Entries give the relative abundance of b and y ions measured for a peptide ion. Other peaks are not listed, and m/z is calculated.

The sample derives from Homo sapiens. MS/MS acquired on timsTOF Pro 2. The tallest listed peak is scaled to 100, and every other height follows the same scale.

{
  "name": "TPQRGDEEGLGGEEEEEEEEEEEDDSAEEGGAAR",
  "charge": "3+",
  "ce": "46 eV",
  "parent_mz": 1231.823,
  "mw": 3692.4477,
  "mz": [1077.444,792.842,847.390,431.236,986.406,374.215,175.119,760.358,663.800,728.321,784.358,857.364,1326.592,913.401,962.417,655.316,689.321,1083.506,1335.530,1464.572,921.885,1206.487,1567.595,560.279,1971.805,483.267,1197.549,1584.677,1722.657,1593.615,1713.720,1455.635,1842.762,1980.742,1140.528,1577.590,1724.657],
  "intensity": [100,89,89,83,79,75,72,66,64,64,60,59,59,56,56,55,54,50,47,47,46,46,46,44,42,37,30,24,24,20,19,13,12,10,9,9,9],
  "annotation": ["y11","b15^2","y9","y5","b18^2","y4","y1","y8","b13^2","b14^2","b7","b16^2","b13","b8","y10","b6","y7","b10","y13","y14","b17^2","y12","b28^2","y6","b18","b4","b12","b15","y16","y15","b16","b14","b17","y18","b11","y29^2","b32^2"]
}

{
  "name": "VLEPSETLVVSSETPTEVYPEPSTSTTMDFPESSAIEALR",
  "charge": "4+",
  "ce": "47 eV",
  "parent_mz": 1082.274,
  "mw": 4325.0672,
  "mz": [783.877,759.436,1465.699,1566.747,1067.598,975.511,1219.632,846.468,756.377,1667.795,1072.563,1334.659],
  "intensity": [100,90,72,67,49,44,44,30,28,26,23,13],
  "annotation": ["y14^2","y7","y13","y14","b10","y9","y11","y8","b7","y15","y10","y12"]
}

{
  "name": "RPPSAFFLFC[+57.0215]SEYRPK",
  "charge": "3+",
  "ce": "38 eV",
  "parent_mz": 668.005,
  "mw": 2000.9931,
  "mz": [244.166,147.113,563.330,656.352,939.435,1346.656,916.504,509.283,803.420,779.405,692.373,1086.504],
  "intensity": [100,82,81,76,69,64,49,44,44,40,39,33],
  "annotation": ["y2","y1","y4","b6","y7","y10","b8","b5","b7","y6","y5","y8"]
}

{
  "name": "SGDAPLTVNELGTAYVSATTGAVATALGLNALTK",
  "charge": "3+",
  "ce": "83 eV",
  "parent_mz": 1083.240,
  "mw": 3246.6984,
  "mz": [716.430,1001.599,260.088,1072.636,432.282,331.125,829.514,659.409,1501.858,741.378,248.160,546.325,1171.704,900.551,1326.654,1299.763,361.245,1400.811,428.178,541.262,1489.717,1572.896,536.822,984.463,1154.569,1097.547,1675.817,642.309,1588.785,1255.616,1659.928,501.303,1242.742,961.533,1076.086,1922.059,855.421,1303.705,1746.854,1758.996],
  "intensity": [100,72,66,59,44,43,37,35,35,31,27,27,23,22,22,20,20,19,19,17,16,14,13,13,13,12,12,11,11,11,9,8,6,6,5,5,5,4,2,2],
  "annotation": ["y7","y10","b3","y11","y4","b4","y8","y6","y16","b8","y2","y5","y12","y9","b14","y14","y3","y15","b5","b6","b15","y17","y11^2","b10","b12","b11","b17","b7","b16","b13","y18","y10^2","y13","y20^2","y23^2","y20","b9","y27^2","b18","y19"]
}

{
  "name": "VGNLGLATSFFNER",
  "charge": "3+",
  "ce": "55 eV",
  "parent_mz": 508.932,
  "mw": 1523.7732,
  "mz": [565.273,271.140,304.162,712.341,283.140,799.373],
  "intensity": [100,76,68,61,54,22],
  "annotation": ["y4","b3","y2","y5","y4^2","y6"]
}

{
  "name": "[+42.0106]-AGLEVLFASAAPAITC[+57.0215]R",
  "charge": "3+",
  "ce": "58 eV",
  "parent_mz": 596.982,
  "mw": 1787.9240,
  "mz": [717.371,359.189,335.150,549.281,512.271,284.160,946.477,620.318,625.356,788.408,1164.583,1277.667,1001.530,413.203,772.424,436.197,859.445,1017.515],
  "intensity": [100,49,48,45,41,40,36,33,31,25,22,21,21,19,19,16,13,12],
  "annotation": ["y6","y6^2","y2","y4","b5","b3","y9","y5","b6","y7","y11","y12","b10","b4","b7","y3","y8","y10"]
}